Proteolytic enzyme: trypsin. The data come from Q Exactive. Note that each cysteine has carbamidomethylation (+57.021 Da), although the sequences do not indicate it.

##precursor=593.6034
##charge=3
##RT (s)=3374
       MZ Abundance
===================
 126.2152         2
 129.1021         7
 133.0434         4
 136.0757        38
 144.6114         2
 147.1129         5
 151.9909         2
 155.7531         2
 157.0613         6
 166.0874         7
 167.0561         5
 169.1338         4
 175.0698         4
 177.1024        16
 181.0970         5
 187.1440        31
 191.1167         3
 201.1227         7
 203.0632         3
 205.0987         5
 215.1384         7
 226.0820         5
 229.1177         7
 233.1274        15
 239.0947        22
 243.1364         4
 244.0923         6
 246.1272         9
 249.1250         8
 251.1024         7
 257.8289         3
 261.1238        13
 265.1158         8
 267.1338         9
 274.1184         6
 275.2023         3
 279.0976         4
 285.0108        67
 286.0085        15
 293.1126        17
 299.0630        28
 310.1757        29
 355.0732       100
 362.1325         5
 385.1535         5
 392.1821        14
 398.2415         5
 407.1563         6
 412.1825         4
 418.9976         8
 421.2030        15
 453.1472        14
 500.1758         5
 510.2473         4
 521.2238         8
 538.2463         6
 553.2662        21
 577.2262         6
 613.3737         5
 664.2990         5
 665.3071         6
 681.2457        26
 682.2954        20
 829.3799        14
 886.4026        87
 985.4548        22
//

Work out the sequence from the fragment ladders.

A precursor at m/z 593.6034 with charge 3+ means a neutral mass of 1777.788 Da.

y ladder, starting at 19.018 for water plus a proton, read from the C-terminus:
y1 147.1129: +128.0951 = K
y2 310.1757: +163.0628 = Y
y4 553.2662: +243.0905 = tentatively D + Q, or E + N, or G + W, order unknown
y5 682.2954: +129.0292 = E
y6 829.3799: +147.0845 = F
y7 886.4026: +57.0227 = G
y8 985.4548: +99.0522 = V
Last y ion to whole peptide (MH+): 793.34 = an open gap

The b ions, taken from the N-terminus, build up from a proton (1.007):
b2 229.1177: +228.1104 = tentatively D + L/I, or E + V, or M + P, order unknown
b3 392.1821: +163.0644 = Y
b4 521.2238: +129.0417 = E
b5 681.2457: +160.0219 = C(+57.02)

The complement of y 985.4548 lies 113.10 from b 681.2457: L/I

From these steps alone: (228.1104 Da)YECLVGFE(243.0905 Da)YK. Any L could be I.

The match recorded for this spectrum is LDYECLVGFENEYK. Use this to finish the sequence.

228.1104 Da is LD, whose residues add up to 228.111.
243.0905 Da is NE, whose residues add up to 243.086.
Calculated mass 1777.787 Da; observed 1777.788 Da.

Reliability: 99%
Assignments: 129.1021 = y1-H2O, 133.0434 = imm. C(cam), 136.0757 = imm. Y, 147.1129 = y1, 201.1227 = a2, 229.1177 = b2, 310.1757 = y2, 392.1821 = b3, 407.1563 = int. NEY, 421.2030 = y3-H2O, 453.1472 = int. YEC, 521.2238 = b4, 553.2662 = y4, 664.2990 = y5-H2O, 681.2457 = b5, 682.2954 = y5, 829.3799 = y6, 886.4026 = y7, 985.4548 = y8